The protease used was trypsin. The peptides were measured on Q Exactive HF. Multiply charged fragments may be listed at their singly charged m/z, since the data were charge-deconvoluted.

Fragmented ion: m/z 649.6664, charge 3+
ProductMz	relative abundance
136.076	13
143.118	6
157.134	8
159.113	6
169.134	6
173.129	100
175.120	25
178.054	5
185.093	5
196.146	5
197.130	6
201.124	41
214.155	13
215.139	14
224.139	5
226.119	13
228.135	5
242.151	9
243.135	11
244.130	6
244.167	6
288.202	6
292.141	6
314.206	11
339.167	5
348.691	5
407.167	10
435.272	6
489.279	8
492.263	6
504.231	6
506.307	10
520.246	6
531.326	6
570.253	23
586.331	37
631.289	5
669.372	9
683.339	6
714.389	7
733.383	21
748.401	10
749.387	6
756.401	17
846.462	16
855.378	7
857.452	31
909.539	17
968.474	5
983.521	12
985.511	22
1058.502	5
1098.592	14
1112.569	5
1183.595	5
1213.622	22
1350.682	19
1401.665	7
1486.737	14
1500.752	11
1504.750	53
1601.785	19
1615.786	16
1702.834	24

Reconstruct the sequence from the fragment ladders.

The uncharged mass of the precursor at m/z 649.6664 (3+) is 1945.977 Da.

y ladder from the C-terminus, baseline water + proton = 19.018:
y1 175.120: +156.102 = R
y2 288.202: +113.082 = L/I
y3 435.272: +147.070 = F
y4 506.307: +71.035 = A
y5 669.372: +163.065 = Y
y6 756.401: +87.029 = S
y7 857.452: +101.051 = T
y8 985.511: +128.059 = Q
y9 1098.592: +113.081 = L/I
y10 1213.622: +115.030 = D
y11 1350.682: +137.060 = H
y13 1504.750: +154.068 = a mass that would fit G + P
From the final y ion to the full peptide (MH+): 442.23 = a stretch of undetermined residues

b fragments, read from the N-terminus, starting with one proton (1.007):
b2 201.124: +200.117 = a mass that would fit L/I + S, or T + V
b3 314.206: +113.082 = L/I

From b 314.206, y 1504.750 and the neutral mass: 129.04 = E

These singly charged ions give only part of the sequence: [200.117 Da]LE[154.068 Da]HDLQTSYAFLR. L is written for L/I.

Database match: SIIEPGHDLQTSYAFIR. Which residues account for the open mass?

SI accounts for the 200.117 gap (calc. 200.116).
PG accounts for the 154.068 gap (calc. 154.074).
Calculated mass 1945.990 Da; observed 1945.977 Da.

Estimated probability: 90%
Fragment assignments: 136.08 -> Y immonium; 173.13 -> a2; 175.12 -> y1; 201.12 -> b2; 214.16 -> internal LQ-CO; 215.14 -> internal IE-CO; 242.15 -> internal LQ; 243.14 -> internal IE; 288.20 -> y2; 292.14 -> internal PGH; 314.21 -> b3; 407.17 -> internal PGHD; 435.27 -> y3; 489.28 -> y4-NH3; 506.31 -> y4; 669.37 -> y5; 756.40 -> y6; 857.45 -> y7; 968.47 -> y8-NH3; 985.51 -> y8; 1098.59 -> y9; 1213.62 -> y10; 1350.68 -> y11; 1486.74 -> y13-H2O; 1504.75 -> y13; 1615.79 -> y14-H2O